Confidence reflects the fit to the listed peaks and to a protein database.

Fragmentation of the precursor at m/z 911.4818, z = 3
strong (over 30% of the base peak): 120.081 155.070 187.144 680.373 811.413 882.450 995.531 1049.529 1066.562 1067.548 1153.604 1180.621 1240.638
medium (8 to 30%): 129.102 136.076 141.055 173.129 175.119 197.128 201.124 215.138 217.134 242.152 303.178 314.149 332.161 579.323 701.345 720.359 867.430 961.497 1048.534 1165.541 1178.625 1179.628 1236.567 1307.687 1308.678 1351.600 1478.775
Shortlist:
1. SEKENIFLSPFSISSALAMTYLGAR (0.90)
Mods: none
Elemental formula: C123H194N30O38S
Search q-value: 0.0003
Observed mass: 2731.424 Da
Peak annotations:
ion	m/z
imm(F)	120.081
imm(Y)	136.076
internal-LS-CO	173.129
y1	175.119
internal-LS	201.124
internal-LGA	242.152
y3	303.178
internal-SPF-H2O	314.149
internal-SPF	332.161
y5	579.323
y6	680.373
b6	701.345
y7	811.413
y8	882.450
b8	961.497
y9	995.531
b9	1048.534
y10	1066.562
y11	1153.604
y12	1240.638

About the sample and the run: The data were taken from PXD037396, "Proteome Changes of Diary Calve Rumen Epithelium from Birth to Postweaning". The sample under study is from Bos taurus. Rumen epithelium ground in liquid nitrogen, lysed in urea buffer, reduced, alkylated, acetone precipitated, trypsin digested and C18 desalted. Label-free nanoLC-MS/MS on a C18 column with a Q Exactive HF, data-dependent top-40 HCD. Proteins were digested with trypsin. Spectra from Q Exactive HF, fragmentation method HCD.